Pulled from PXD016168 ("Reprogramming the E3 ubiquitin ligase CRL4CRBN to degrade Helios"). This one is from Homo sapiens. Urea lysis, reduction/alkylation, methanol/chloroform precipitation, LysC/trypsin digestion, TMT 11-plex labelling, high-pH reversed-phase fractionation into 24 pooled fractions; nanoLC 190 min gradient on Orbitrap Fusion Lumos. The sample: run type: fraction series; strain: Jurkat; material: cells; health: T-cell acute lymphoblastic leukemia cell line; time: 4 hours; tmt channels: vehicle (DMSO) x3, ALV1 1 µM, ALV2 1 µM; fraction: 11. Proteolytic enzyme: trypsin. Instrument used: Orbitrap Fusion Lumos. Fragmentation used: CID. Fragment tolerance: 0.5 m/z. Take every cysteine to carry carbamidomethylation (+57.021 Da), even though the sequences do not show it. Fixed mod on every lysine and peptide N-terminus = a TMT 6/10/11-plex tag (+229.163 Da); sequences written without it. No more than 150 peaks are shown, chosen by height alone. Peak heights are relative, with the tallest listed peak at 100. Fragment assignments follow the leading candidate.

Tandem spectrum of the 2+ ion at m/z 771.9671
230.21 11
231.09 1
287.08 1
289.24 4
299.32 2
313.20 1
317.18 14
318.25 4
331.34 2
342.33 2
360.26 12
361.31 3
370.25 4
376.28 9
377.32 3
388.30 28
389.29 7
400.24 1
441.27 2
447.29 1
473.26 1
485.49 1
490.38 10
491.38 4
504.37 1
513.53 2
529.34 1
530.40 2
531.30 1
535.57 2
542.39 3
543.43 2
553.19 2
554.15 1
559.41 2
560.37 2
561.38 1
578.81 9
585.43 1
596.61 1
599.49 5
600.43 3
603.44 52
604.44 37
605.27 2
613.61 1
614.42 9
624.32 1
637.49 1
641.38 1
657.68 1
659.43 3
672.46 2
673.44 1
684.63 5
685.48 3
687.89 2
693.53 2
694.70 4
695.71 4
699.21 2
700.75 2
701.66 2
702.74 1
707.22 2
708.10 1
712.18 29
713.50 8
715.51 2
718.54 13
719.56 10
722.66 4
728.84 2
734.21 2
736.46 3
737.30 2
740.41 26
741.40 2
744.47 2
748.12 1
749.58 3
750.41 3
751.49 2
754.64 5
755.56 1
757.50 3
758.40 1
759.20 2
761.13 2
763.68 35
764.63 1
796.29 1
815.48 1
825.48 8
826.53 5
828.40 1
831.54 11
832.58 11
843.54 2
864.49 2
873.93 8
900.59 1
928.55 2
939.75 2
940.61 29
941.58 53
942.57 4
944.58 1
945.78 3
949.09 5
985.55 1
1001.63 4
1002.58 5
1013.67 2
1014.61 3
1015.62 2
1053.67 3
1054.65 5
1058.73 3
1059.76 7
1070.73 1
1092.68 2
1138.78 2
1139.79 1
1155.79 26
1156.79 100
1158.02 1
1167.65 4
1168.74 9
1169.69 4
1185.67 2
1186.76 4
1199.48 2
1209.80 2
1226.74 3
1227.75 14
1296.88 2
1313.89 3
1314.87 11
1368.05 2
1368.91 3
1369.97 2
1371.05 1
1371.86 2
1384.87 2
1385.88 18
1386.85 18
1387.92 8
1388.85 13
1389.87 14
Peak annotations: 376.28 y1 +K, 490.38 y2 +N, 603.44 y3 +L, 718.54 y4 +D, 831.54 y5 +L, 1001.63 y7 +GI, 1058.73 y8 +G, 1155.79 y9 +P, 1226.74 y10 +A, 317.18 b1 +S, 388.30 b2 +A, 542.39 b4 +PG, 599.49 b5 +G, 825.48 b7 +IL, 940.61 b8 +D, 1053.67 b9 +L, 1167.65 b10 +N, 370.25 b2-H2O, 289.24 a1, 360.26 a2, 377.32 y1 iso1, 389.29 b2 iso1, 491.38 y2 iso1, 826.53 b7 iso1
Peptide: SAPGGILDLNK, confident, 99%
Mods: only the fixed ones
Theoretical neutral mass: 1541.9183 Da
Precursor error: +0.9 ppm
Explained intensity: 28%
Cleavages seen: 10 of 10
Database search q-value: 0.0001
Measured neutral mass: 1541.920 Da
Order not shown by the fragments: none